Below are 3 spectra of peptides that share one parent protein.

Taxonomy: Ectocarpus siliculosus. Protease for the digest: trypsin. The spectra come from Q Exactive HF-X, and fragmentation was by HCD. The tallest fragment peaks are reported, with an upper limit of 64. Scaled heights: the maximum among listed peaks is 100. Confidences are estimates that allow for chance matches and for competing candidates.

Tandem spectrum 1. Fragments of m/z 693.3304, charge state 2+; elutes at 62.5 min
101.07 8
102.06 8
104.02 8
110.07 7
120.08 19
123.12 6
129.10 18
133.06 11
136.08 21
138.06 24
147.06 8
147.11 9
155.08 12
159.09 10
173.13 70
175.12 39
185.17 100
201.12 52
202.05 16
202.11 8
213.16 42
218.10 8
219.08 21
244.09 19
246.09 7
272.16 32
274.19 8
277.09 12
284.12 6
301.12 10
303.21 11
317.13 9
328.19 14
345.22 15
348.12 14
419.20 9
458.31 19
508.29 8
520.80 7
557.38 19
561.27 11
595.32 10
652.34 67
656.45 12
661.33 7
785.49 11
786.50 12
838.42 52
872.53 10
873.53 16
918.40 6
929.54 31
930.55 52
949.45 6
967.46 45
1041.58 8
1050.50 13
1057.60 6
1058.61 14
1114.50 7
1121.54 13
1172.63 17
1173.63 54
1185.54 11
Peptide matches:
* SLAM[Oxidation]EWGSYGIR, 99%
Labelled peaks: 102.06 imm. E | 136.08 imm. Y | 159.09 imm. W | 173.13 a2 | 175.12 y1 | 201.12 b2 | 272.16 b3 | 345.22 y3 | 348.12 int. AM[Oxidation]E | 419.20 b4 | 508.29 y4 | 595.32 y5 | 652.34 y6 | 661.33 parent-CH4SO 2+ | 838.42 y7 | 949.45 y8-H2O | 967.46 y8 | 1050.50 y9-CH4SO | 1114.50 y9 | 1121.54 y10-CH4SO | 1185.54 y10
Probable co-eluting peptide: LVDQGSEVVALVR [z=2] - 213.16 b2 | 274.19 y2 | 328.19 b3 | 458.31 y4 | 557.38 y5 | 656.45 y6 | 785.49 y7 | 872.53 y8 | 929.54 y9 | 1057.60 y10 | 1172.63 y11

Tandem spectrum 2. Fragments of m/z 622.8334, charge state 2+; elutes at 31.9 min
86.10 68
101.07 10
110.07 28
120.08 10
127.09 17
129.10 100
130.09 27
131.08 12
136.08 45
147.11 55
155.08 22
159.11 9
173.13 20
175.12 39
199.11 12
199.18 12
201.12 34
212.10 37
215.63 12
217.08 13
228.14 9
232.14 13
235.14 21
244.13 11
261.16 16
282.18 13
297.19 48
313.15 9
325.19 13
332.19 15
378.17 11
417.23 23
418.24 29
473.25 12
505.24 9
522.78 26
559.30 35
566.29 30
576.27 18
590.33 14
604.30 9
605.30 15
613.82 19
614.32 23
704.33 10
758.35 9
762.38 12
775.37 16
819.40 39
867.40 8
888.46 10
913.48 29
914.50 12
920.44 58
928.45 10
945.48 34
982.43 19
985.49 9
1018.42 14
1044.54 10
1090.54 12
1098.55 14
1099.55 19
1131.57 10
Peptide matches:
* LSVGLGRDDANK, 99%
Labelled peaks: 86.10 imm. L/I | 129.10 y1-H2O | 130.09 y1-NH3 | 147.11 y1 | 173.13 a2 | 201.12 b2 | 228.14 int. GLG | 244.13 y2-NH3 | 261.16 y2 | 282.18 b3-H2O | 332.19 y3 | 473.25 y9 2+ | 522.78 y10 2+ | 566.29 y11 2+ | 614.32 parent-NH3 2+ | 775.37 y7 | 888.46 y8 | 928.45 y9-NH3 | 945.48 y9 | 1044.54 y10 | 1098.55 b11 | 1099.55 b11 isotope | 1131.57 y11

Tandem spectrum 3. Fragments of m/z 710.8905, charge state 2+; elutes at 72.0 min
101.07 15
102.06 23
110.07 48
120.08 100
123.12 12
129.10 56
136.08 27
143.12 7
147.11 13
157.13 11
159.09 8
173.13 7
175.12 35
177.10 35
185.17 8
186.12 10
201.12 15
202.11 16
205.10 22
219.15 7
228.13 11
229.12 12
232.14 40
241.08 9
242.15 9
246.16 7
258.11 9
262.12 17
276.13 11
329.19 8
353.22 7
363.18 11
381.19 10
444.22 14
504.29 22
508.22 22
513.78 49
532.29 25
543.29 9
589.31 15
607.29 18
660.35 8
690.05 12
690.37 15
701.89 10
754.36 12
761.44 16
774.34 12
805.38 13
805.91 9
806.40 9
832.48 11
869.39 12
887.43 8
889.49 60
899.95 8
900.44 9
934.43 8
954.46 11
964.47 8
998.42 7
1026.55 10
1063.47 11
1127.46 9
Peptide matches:
* [Gln->pyro-Glu]-QLGLHGASVVIMGR, 99%
Labelled peaks: 101.07 imm. Q | 110.07 imm. H | 175.12 y1 | 232.14 y2 | 363.18 y3 | 504.29 a5 | 513.78 y10 2+ | 532.29 b5 | 589.31 b6 | 660.35 b7 | 701.89 parent-H2O 2+ | 761.44 y7 | 832.48 y8 | 889.49 y9 | 1026.55 y10
Probable co-eluting peptide: ALGM[Oxidation]STGASLVEEDFVDM[Oxidation]AR [z=3] - 242.15 b3 | 246.16 y2 | 508.22 y4 | 607.29 y5 | 754.36 y6 | 869.39 y7 | 1127.46 y9

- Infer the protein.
  2,4-dienoyl-CoA reductase [(3E)-enoyl-CoA-producing] (DECR, D8LGG4).

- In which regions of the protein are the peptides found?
  QLGLHGASVVIMGR (36-49), SLAMEWGSYGIR (179-190), LSVGLGRDDANK (208-219).

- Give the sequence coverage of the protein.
  The covered part amounts to 38 of 291 residues (13%).